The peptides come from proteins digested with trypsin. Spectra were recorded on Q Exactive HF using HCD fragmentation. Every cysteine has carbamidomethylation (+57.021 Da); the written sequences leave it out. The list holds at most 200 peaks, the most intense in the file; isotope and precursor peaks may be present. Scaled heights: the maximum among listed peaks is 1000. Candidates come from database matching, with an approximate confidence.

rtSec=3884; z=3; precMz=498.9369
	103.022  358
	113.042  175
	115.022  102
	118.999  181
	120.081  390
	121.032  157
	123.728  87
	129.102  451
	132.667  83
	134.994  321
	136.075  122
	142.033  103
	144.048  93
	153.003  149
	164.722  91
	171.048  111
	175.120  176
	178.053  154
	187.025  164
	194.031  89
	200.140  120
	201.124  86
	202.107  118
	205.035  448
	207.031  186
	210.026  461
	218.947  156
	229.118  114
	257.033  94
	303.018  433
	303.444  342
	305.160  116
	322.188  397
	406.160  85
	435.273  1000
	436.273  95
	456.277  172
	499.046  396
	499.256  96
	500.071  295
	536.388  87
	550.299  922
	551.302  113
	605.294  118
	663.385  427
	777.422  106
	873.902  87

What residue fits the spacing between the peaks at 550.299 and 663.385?
A gap of 113.086 fits leucine or isoleucine (L/I), residue mass 113.084.

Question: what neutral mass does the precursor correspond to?
Neutral mass: 1493.789 Da; formula: (m/z − 1.00728) × 3.

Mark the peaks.
y1 175.12 | y2 322.19 | y3 435.27 | y4 550.30 | y5 663.39 | y6 777.42 | b2 200.14 | b5 605.29 | y2-NH3 305.16 | internal-FEE 406.16 | F immonium 120.08 | y3 isotope 436.27 | y4 isotope 551.30

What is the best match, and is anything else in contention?
#1 AKFEELNLDLFR (99%)

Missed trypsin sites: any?
Yes: after K2 (1 in all).